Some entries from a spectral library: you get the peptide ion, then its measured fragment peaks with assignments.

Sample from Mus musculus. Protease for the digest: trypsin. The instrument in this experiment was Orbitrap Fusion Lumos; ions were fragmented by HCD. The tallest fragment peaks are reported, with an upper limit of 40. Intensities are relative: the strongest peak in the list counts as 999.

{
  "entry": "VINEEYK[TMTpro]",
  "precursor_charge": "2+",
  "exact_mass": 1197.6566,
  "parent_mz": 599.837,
  "MZ": [102.055, 136.075, 158.964, 175.119, 178.259, 185.165, 199.072, 213.160, 215.139, 216.098, 226.083, 228.134, 230.171, 241.081, 243.134, 244.093, 305.215, 307.696, 327.203, 333.609, 355.125, 356.109, 373.136, 388.288, 451.320, 456.244, 578.308, 578.645, 611.352, 614.384, 725.417, 743.427, 789.902, 854.459, 872.470, 882.450, 969.485, 986.514, 997.480, 1110.557],
  "i": [73, 84, 42, 44, 292, 678, 44, 254, 41, 131, 190, 80, 144, 34, 37, 358, 61, 55, 205, 32, 64, 90, 215, 111, 999, 46, 34, 69, 195, 977, 179, 590, 41, 72, 221, 81, 114, 295, 34, 48],
  "assignment": ["Imm-E", "Imm-Y", "", "", "", "a2", "", "b2", "", "int(NE-CO)", "int(NE-H2O)", "int(IN)", "", "", "", "int(NE)", "tag ion", "", "b3", "", "int(NEE-H2O)", "", "int(NEE)", "", "y1", "b4", "", "", "", "y2", "y3-H2O", "y3", "", "y4-H2O", "y4", "", "y5-NH3", "y5", "", ""]
}
Match confidence: 99%

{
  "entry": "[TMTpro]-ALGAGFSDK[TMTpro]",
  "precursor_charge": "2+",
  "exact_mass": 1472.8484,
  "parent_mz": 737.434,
  "MZ": [136.076, 175.119, 178.256, 178.266, 210.026, 230.171, 232.177, 305.215, 323.225, 348.257, 376.252, 388.289, 418.298, 425.240, 451.320, 461.343, 489.336, 546.358, 547.212, 617.397, 653.381, 674.418, 694.404, 728.429, 800.449, 821.488, 857.474, 928.503, 985.528, 1023.549, 1098.611, 1169.643, 1241.680, 1244.693, 1297.710, 1313.721, 1315.733, 1316.730, 1317.739, 1319.741],
  "i": [130, 120, 383, 358, 131, 805, 160, 452, 222, 170, 999, 195, 180, 172, 985, 116, 550, 334, 144, 358, 325, 290, 158, 256, 162, 252, 325, 150, 601, 576, 403, 148, 116, 205, 132, 766, 540, 689, 916, 565],
  "assignment": ["", "", "", "", "", "", "", "tag ion", "", "a1", "b1", "", "", "", "y1", "a2", "b2", "b3", "", "b4", "y3", "b5", "", "precursor-H2O++", "y4", "b6", "y5", "y6", "y7", "b8", "y8", "", "", "", "", "", "", "", "", ""]
}
Match confidence: 99%

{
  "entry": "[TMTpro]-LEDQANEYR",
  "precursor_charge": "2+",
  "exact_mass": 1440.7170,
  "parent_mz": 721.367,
  "MZ": [136.076, 158.093, 175.119, 230.171, 232.177, 244.093, 305.215, 321.156, 323.225, 338.183, 390.304, 418.299, 516.249, 547.214, 547.342, 564.242, 581.269, 652.307, 657.238, 662.370, 689.421, 703.226, 762.354, 763.339, 780.365, 790.428, 861.466, 895.392, 975.508, 1024.435, 1104.552, 1137.515, 1212.558, 1263.567, 1264.566, 1266.575, 1281.590, 1283.600, 1287.596, 1310.588],
  "i": [71, 68, 231, 127, 53, 57, 85, 95, 77, 495, 75, 153, 53, 151, 124, 71, 44, 62, 89, 305, 74, 174, 83, 108, 853, 147, 120, 193, 95, 146, 145, 55, 91, 81, 171, 163, 999, 650, 108, 66],
  "assignment": ["Imm-Y", "y1-NH3", "y1", "", "", "int(DQ)", "tag ion", "y2-NH3", "", "y2", "a1", "b1", "", "", "b2", "y4-NH3", "y4", "y5", "", "b3", "", "", "y6-H2O", "y6-NH3", "y6", "b4", "b5", "y7", "b6", "y8", "b7", "", "", "", "", "", "", "", "", ""]
}
Match confidence: 99%